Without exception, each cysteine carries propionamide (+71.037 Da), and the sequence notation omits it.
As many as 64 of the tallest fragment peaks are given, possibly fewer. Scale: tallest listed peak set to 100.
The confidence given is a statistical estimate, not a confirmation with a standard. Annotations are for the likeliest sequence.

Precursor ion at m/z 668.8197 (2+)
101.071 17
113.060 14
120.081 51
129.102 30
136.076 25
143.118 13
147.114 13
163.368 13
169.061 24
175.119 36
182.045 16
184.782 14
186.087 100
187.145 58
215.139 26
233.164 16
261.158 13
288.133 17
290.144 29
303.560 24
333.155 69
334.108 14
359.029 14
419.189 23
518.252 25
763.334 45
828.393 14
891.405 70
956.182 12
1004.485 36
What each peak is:
101.071  immonium Q
120.081  immonium F
169.061  b2-NH3+
175.119  y1+
186.087  b2+
233.164  FL-CO internal
261.158  FL internal
290.144  y2+
333.155  b3+
419.189  y3+
518.252  y4+
763.334  y6+
891.405  y7+
1004.485  y8+
Possible peptides:
- ANFLQNMVEDR: 0.99
Mods: none
Elemental formula: C56H89N17O19S
Matched intensity: 64%
Protein's organism: Bos taurus
Observed mass: 1335.625 Da
Order taken from the database: A1-N2, N6-M7

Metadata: Sample source (organism): Bos taurus. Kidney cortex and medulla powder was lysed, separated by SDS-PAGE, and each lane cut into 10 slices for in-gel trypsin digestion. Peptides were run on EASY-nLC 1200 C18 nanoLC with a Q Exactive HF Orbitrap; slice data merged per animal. Sample conditions: strain: German Holstein; material: kidney cortex and medulla; medium: total mixed ration, 15% crude protein. The proteins underwent trypsin digestion. Acquisition was done on Q Exactive HF.